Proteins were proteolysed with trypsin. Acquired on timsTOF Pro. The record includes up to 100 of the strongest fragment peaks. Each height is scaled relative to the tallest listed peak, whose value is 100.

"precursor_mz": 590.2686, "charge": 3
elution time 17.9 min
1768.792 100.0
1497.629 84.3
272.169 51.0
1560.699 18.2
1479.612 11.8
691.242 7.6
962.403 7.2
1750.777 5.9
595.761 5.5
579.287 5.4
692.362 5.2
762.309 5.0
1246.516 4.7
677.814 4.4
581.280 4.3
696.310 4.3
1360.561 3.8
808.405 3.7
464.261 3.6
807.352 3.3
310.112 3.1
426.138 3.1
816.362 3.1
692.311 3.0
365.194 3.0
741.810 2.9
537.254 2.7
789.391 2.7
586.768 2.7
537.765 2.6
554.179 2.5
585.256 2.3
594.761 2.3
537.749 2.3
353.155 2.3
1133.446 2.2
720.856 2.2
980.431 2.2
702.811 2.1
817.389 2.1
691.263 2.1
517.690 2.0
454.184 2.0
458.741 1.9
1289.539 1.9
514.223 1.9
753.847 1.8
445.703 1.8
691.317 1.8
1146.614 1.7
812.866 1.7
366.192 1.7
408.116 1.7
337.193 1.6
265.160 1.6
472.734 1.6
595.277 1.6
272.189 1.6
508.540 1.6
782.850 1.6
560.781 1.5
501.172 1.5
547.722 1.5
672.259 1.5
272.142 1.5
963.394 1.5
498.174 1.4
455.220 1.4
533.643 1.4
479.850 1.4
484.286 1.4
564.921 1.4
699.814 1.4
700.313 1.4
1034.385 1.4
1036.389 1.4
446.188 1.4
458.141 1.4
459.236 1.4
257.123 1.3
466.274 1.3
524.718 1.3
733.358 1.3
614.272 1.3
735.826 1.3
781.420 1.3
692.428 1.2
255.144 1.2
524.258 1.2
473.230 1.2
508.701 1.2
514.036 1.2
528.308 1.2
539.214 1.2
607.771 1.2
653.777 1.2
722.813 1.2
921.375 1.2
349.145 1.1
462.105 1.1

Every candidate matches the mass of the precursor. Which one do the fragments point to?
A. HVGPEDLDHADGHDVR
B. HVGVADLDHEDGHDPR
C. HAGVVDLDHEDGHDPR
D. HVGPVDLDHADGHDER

C, which is HAGVVDLDHEDGHDPR.

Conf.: secure, 99%
Marked peaks:
1768.792  p
1497.629  b14
272.169  y2
1560.699  y14
1479.612  b14-H2O
962.403  y8
595.761  y10++
579.287  b6
692.362  b7
581.280  y5
696.310  y6
464.261  b5
807.352  y7-H2O
310.112  int(DGH)
816.362  y15++
365.194  b4
537.254  b10++
789.391  b8-H2O
586.768  y10-H2O++
594.761  b11++
702.811  y12++
472.734  b9++
614.272  b12-H2O++
255.144  y2-NH3
524.258  y4
539.214  y9++